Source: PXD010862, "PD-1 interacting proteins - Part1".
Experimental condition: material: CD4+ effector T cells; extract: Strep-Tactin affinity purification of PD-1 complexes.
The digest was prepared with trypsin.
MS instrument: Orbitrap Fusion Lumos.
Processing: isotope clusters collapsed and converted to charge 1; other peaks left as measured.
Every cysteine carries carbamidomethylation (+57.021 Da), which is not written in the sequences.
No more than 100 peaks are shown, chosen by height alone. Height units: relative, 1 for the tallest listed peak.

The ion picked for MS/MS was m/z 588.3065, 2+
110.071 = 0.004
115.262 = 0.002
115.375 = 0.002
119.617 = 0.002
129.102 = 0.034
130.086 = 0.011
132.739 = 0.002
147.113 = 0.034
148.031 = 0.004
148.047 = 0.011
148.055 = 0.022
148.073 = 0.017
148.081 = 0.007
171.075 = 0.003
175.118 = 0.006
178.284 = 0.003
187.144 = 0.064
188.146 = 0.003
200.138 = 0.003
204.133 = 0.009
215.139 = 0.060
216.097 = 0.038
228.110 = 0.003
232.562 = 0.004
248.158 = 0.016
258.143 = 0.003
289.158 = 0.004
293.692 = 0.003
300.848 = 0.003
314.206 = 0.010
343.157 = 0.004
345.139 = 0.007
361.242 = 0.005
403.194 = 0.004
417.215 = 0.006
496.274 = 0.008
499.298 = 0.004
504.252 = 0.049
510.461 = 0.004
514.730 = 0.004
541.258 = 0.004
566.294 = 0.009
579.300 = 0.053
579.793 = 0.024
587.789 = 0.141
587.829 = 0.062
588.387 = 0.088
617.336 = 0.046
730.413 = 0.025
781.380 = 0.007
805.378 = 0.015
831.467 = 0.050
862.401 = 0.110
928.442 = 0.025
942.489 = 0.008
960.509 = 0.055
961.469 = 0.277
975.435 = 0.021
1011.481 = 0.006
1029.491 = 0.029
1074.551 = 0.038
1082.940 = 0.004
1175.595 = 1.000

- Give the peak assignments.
  175.12,y1
289.16,y2
417.22,y3
504.25,y4
617.34,y5
730.41,y6
831.47,y7
960.51,y8
216.10,b2
345.14,b3
541.26,b5-H2O
579.30,p-H2O++
579.79,p-NH3++
1175.60,p

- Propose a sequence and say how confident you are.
  SQETLISQNR (0.99)

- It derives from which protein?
  PH and SEC7 domain-containing protein 4 (Psd4, Q8BLR5), residues 375 to 384.

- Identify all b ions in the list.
  b2 and b3.

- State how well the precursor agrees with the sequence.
  theoretical_mz=588.3044; error=+3.6 ppm.

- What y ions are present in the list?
  y1, y2, y3, y4, y5, y6, y7 and y8.